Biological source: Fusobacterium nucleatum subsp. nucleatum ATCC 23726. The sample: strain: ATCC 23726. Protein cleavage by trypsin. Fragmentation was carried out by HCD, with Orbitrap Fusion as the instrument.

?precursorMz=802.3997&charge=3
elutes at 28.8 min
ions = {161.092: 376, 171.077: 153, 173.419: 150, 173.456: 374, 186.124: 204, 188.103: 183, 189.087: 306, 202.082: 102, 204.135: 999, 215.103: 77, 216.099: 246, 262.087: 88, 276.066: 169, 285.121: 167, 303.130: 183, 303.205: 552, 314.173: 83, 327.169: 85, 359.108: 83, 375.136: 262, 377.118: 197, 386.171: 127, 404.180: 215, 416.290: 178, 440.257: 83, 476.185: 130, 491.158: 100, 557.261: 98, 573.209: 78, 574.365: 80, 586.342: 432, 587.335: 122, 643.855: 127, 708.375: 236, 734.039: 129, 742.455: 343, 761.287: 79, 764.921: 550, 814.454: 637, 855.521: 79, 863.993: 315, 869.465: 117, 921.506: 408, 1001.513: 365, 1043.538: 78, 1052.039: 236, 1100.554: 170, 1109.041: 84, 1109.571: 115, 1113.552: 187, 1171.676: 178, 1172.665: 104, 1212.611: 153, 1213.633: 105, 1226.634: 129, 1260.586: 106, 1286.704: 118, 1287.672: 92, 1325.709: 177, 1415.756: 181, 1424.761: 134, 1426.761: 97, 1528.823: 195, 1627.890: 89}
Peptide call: TSNTC(cam)DVVLEDC(cam)RIPASALVGK (99%)
Modified residues: carbamidomethylation on C5 and carbamidomethylation on C12
Calculated monoisotopic mass: 2404.1726 Da
Share of listed intensity explained: 81%
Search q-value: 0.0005
From protein: Acyl-CoA dehydrogenase, C-terminal domain protein (acdA, D5REL3)
Location: 204-225
Protein's organism: Fusobacterium nucleatum
Observed mass: 2404.177 Da
Order taken from the database: T1-S2, C12-R13, P15-A16, S17-A18, G21-K22
Annotation: {"a(2)": 161.092, "b(2)-H2O": 171.077, "y(2)-H2O": 186.124, "int(NT-CO)": 188.103, "b(2)": 189.087, "int(SN)": 202.082, "y(2)": 204.135, "int(DV)": 215.103, "int(NT)": 216.099, "int(TC(cam))": 262.087, "int(C(cam)D)": 276.066, "b(3)-H2O": 285.121, "b(3)": 303.130, "y(3)": 303.205, "int(DVV)": 314.173, "int(PASA)": 327.169, "int(TC(cam)D-H2O)": 359.108, "int(C(cam)DV)": 375.136, "int(TC(cam)D)": 377.118, "b(4)-H2O": 386.171, "b(4)": 404.180, "y(4)": 416.290, "int(PASAL)": 440.257, "int(TC(cam)DV)": 476.185, "int(NTC(cam)D)": 491.158, "y(6)": 574.365, "y(11)++": 586.342, "y(12)++": 643.855, "y(13)++": 708.375, "y(8)": 742.455, "b(7)-NH3": 761.287, "y(14)++": 764.921, "y(15)++": 814.454, "y(9)": 855.521, "y(16)++": 863.993, "y(17)++": 921.506, "y(18)++": 1001.513, "y(19)-NH3++": 1043.538, "y(19)++": 1052.039, "y(20)-NH3++": 1100.554, "y(20)++": 1109.041, "y(11)": 1171.676, "y(12)": 1286.704, "y(13)": 1415.756, "y(14)": 1528.823, "y(15)": 1627.890}